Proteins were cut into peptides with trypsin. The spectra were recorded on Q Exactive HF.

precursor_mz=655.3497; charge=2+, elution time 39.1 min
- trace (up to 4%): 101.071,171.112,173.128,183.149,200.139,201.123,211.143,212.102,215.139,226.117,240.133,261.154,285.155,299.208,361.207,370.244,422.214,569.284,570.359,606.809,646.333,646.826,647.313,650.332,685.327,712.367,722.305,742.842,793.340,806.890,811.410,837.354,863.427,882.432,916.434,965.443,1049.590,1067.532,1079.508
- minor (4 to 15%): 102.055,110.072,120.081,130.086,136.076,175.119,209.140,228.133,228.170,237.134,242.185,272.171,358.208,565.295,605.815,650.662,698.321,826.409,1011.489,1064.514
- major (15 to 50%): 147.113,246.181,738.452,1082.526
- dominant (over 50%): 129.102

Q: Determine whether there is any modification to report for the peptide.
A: Negative.

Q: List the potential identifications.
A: VKAGQNFGFDVK (prob. 0.99)

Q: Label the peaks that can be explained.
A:
147.113 → y(1)
246.181 → y(2)
361.207 → y(3)
565.295 → y(5)
712.367 → y(6)
826.409 → y(7)
1011.489 → y(9)
1082.526 → y(10)
605.815 → y(11)++
228.170 → b(2)
299.208 → b(3)
1064.514 → b(10)
129.102 → y(1)-H2O
130.086 → y(1)-NH3
211.143 → b(2)-NH3
101.071 → imm. Q
120.081 → imm. F
Likely co-fragmented peptide: HVANFEIAYDAEKDPNK (3+), giving b(2) 237.134, y(2) 261.154, y(3) 358.208, b(4) 422.214, b(5) 569.284, b(6) 698.321, b(7) 811.410, y(8) 916.434